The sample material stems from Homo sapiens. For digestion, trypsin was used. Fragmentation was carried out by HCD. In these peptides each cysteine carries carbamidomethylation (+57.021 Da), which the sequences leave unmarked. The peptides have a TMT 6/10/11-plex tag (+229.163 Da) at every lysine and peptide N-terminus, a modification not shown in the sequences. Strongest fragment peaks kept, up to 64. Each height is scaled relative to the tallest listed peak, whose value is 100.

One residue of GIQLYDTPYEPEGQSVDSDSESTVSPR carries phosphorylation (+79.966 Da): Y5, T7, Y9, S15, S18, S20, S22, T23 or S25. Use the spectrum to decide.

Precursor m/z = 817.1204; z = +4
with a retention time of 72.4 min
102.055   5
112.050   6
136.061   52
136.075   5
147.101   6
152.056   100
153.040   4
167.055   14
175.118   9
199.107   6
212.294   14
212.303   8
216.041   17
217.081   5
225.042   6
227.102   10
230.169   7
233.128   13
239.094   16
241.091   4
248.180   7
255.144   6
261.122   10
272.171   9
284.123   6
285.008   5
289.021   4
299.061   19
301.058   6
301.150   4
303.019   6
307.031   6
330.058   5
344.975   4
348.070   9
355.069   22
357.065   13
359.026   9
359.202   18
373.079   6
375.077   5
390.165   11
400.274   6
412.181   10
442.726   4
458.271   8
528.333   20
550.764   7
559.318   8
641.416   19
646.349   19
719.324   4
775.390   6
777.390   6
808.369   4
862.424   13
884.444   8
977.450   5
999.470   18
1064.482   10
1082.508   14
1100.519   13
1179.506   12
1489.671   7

The modified site is Y5, giving GIQLY(+79.97)DTPYEPEGQSVDSDSESTVSPR. What is seen for b5 at 884.444 and b6 at 999.470 fits Y5 and does not fit T7. Putting the modification on Y5 matches b5 at 884.444, b6 at 999.470 and b7 at 1100.519; putting it on Y9 does not. Placement on Y5 fits b5 at 884.444, b6 at 999.470 and b7 at 1100.519; placement on S15 does not.

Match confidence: near certain
Marked peaks: 528.333 (b3) | 641.416 (b4) | 646.349 (y6) | 359.202 (y3) | 999.470 (b6) | 216.041 (imm. Y(ph)) | 1082.508 (b7-18) | 862.424 (y8) | 1100.519 (b7) | 1179.506 (y11) | 390.165 (internal-PYE) | 412.181 (internal-PEGQ) | 1064.482 (y10) | 272.171 (y2) | 175.118 (y1) | 458.271 (y4) | 884.444 (b5) | 559.318 (y5) | 230.169 (whole tag) | 1489.671 (b10) | 775.390 (y7) | 284.123 (internal-PEG) | 255.144 (y2-17) | 400.274 (b2) | 136.075 (imm. Y) | 977.450 (y9) | 102.055 (imm. E)